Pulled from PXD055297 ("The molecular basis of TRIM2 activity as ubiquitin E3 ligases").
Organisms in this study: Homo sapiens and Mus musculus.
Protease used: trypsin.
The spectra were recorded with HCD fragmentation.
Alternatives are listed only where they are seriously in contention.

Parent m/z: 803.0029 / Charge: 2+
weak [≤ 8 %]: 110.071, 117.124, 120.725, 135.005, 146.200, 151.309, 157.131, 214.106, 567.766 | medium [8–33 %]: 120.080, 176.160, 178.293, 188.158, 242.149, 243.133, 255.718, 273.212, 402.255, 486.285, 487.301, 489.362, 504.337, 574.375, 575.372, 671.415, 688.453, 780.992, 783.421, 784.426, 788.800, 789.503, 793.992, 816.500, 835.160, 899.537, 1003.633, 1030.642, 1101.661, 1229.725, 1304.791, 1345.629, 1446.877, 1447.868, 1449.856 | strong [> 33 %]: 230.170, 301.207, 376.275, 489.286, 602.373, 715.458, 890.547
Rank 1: (+229.16)-ATSLITTLAQK(+229.16)
Confidence: confident
Alternative assignments: none found
Modifications: a TMT 6/10/11-plex tag on the N-terminus and a TMT 6/10/11-plex tag on K11
Elemental formula: C66[13C]8H131N15[15N]2O21
Theoretical neutral mass: 1603.9915 Da
Neutral mass: 1603.991 Da
Marked peaks: 230.170 is cleaved tag, 273.212 is a1, 301.207 is b1, 376.275 is y1, 402.255 is b2, 487.301 is y2-NH3, 489.286 is b3, 504.337 is y2, 574.375 is a4, 575.372 is y3, 602.373 is b4, 688.453 is y4, 715.458 is b5, 789.503 is y5, 793.992 is precursor-H2O^2, 816.500 is b6, 890.547 is y6, 899.537 is b7-H2O, 1003.633 is y7, 1030.642 is b8, 1101.661 is b9, 1229.725 is b10, 1304.791 is y10